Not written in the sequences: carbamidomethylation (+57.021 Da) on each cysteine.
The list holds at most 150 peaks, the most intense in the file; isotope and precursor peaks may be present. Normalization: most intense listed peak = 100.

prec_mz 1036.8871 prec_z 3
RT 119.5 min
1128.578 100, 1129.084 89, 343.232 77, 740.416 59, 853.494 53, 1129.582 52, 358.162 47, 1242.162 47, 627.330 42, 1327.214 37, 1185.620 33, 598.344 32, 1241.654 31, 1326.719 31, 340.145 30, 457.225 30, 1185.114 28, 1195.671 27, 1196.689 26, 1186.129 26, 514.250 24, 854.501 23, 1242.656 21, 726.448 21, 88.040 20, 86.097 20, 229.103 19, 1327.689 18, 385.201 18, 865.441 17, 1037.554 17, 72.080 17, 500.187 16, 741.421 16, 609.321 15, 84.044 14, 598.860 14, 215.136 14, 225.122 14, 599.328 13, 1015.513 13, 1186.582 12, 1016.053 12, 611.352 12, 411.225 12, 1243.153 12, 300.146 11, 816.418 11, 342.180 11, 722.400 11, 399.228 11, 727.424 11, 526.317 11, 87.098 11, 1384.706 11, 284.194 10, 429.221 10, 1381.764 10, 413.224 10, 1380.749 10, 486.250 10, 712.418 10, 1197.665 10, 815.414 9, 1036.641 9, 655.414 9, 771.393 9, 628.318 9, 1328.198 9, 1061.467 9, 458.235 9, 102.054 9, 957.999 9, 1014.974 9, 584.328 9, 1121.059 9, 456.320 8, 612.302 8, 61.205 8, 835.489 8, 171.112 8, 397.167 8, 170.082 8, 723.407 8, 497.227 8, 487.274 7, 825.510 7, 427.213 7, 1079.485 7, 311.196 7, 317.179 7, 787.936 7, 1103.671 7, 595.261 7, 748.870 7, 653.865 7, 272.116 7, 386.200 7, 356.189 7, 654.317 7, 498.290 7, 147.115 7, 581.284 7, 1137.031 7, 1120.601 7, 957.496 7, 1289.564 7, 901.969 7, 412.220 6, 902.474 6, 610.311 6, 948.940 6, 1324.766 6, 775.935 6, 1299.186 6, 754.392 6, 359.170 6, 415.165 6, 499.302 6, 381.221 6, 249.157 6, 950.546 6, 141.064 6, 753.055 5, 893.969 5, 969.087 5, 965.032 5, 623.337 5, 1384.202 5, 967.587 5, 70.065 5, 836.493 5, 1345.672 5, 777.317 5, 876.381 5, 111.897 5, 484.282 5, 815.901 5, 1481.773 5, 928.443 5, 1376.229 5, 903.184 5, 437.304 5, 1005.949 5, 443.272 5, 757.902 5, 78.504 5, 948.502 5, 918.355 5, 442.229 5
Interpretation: ELDVGILLPETGDLAAVGQPMIQAAQIPVK + a sodium ion in place of a proton (+21.982 Da) (site open) (40%)
Precursor neutral mass: 3107.639 Da
Peak labels:
m/z 70.065: immonium P
m/z 72.080: immonium V
m/z 84.044: immonium E-H2O
m/z 86.097: immonium L/I
m/z 88.040: immonium D
m/z 102.054: a1+
m/z 147.115: y1+
m/z 171.112: int. GI
m/z 215.136: a2+
m/z 225.122: b2-H2O+
m/z 284.194: int. GIL
m/z 340.145: b3-H2O+
m/z 342.180: int. PMI
m/z 343.232: y3+
m/z 356.189: int. AVGQ
m/z 358.162: b3+
m/z 456.320: y4+
m/z 457.225: b4+
m/z 486.250: a5+
m/z 514.250: b5+
m/z 598.344: y11++
m/z 609.321: b6-H2O+
m/z 627.330: b6+
m/z 653.865: y12-NH3++
m/z 655.414: y6+
m/z 712.418: a7+
m/z 722.400: b7-H2O+
m/z 723.407: b7-H2O+ iso1
m/z 726.448: y7+
m/z 740.416: b7+
m/z 741.421: b7+ iso1
m/z 775.935: y15++
m/z 835.489: b8-H2O+
m/z 836.493: b8-H2O+ iso1
m/z 853.494: b8+
m/z 854.501: b8+ iso1
m/z 950.546: b9+
m/z 967.587: y9+
m/z 1015.513: y20++
m/z 1128.578: y22++
m/z 1129.084: y22++ iso1
m/z 1129.582: y22++ iso2
m/z 1185.114: y23++
m/z 1185.620: y23++ iso1
m/z 1186.129: y23++ iso2
m/z 1195.671: y11+
m/z 1241.654: y24++
m/z 1242.162: y24++ iso1
m/z 1242.656: y24++ iso2
m/z 1243.153: y24++ iso3
m/z 1326.719: y26++
m/z 1327.214: y26++ iso1
m/z 1376.229: y27++
m/z 1380.749: y13+
m/z 1381.764: y13+ iso1
m/z 1481.773: y29-NH3++

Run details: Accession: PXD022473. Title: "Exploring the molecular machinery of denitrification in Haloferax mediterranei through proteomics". Sample organism: Haloferax mediterranei ATCC 33500. Experimental condition: strain: R-4 (ATCC 33500); material: membrane fraction (detergent micelles); genotype: wild type; treatment: anaerobic with 50 mM nitrate (denitrifying); time: 6 days anaerobic incubation; medium: 20% salt water with 0.5% yeast extract; extract: Triton X-100 solubilised membrane proteins; method: reversed-phase peptide LC, positive ESI QTOF, Auto MS/MS. The peptides result from digestion with trypsin. The experiment used CID for fragmentation.